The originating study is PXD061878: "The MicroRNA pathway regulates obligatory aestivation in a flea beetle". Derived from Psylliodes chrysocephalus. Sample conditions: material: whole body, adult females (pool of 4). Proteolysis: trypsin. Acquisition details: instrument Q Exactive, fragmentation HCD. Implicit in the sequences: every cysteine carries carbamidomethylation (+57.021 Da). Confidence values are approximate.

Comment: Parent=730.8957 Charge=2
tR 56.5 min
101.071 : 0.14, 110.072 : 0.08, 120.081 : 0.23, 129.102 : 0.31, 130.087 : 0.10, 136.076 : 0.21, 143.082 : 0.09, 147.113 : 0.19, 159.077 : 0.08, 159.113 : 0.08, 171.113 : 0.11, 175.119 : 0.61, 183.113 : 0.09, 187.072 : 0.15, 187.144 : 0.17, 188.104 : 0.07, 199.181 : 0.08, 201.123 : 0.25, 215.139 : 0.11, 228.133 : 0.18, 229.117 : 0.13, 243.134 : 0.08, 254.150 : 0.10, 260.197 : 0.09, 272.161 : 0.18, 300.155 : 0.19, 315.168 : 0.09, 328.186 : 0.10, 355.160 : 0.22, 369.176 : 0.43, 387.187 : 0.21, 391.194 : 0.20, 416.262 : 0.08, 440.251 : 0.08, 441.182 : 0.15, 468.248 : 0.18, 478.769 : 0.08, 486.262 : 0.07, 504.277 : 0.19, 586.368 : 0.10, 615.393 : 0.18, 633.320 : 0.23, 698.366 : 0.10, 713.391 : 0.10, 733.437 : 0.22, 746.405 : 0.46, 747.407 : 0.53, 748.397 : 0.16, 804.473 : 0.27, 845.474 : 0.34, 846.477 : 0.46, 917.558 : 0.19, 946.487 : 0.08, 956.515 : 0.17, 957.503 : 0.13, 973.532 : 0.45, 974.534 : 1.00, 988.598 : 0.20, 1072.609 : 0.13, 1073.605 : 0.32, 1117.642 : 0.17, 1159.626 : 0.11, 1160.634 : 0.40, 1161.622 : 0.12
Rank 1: NTQEALAFAVLQR
Match confidence: firm, 99%
Alternatives: none found
PTMs: none
Monoisotopic mass: 1459.7783 Da
Precursor error: -1.0 ppm
Matched intensity: 18%
Cleavages seen: 8 of 12
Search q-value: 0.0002
Source protein: Cytochrome b-c1 complex subunit 2, mitochondrial (PSYICH_LOCUS1411, A0A9P0G6Y1)
Organism: Psylliodes chrysocephalus
Peak labels: 101.07 (imm(Q)), 120.08 (imm(F)), 175.12 (y1), 188.10 (a2), 416.26 (y3), 586.37 (y5), 733.44 (y6), 804.47 (y7), 917.56 (y8), 988.60 (y9), 1117.64 (y10)